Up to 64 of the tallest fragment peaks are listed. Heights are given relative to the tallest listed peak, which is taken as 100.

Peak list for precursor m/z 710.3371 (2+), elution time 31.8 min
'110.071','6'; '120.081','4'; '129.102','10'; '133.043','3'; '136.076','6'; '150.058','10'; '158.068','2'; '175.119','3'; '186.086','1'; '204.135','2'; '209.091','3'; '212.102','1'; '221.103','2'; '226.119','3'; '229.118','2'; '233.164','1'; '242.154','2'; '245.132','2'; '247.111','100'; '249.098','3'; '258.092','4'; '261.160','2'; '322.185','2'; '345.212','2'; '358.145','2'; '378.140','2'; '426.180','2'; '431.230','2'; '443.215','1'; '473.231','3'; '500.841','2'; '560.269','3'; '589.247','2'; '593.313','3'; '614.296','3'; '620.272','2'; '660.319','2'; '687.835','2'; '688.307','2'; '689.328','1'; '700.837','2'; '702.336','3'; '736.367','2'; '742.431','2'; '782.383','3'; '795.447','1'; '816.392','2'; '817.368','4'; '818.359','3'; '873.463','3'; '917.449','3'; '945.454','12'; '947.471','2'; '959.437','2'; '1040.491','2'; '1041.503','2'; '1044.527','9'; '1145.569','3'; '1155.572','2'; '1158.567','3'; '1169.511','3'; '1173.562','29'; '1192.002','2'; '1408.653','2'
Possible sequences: {"LDKPC(+57.02)PAYVEPM": "99%"}
Mods: carbamidomethylation on C5
Theoretical neutral mass: 1418.6574 Da
Backbone bonds with an ion: 7 of 11
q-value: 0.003
Protein: Nucleolar protein 6 (NOL6, Q9H6R4)
Organism: Homo sapiens
Specificity: one end was not made by the enzyme
Fragment annotation:
150.058 y1
247.111 y2
229.118 b2
614.296 b5
782.383 b7
945.454 b8
473.231 b8²⁺
1044.527 b9
1173.562 b10
358.145 y3-H2O
620.272 y5-H2O
917.449 a8
1145.569 a10
258.092 PC(+57.02) internal
426.180 PC(+57.02)PA internal
431.230 PAYV internal
560.269 PAYVE internal
589.247 PC(+57.02)PAY internal
688.307 PC(+57.02)PAYV internal
133.043 imm. C(cam)
136.076 imm. Y

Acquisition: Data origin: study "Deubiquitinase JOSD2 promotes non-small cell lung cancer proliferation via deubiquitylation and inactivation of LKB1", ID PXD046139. In terms of species, the sample is from Homo sapiens. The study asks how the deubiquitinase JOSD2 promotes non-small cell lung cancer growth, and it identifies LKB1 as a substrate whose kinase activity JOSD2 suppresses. The sample: material: cell lysate affinity pull-down. Digestion enzyme: trypsin. Which instrument and fragmentation? Q Exactive Plus and HCD.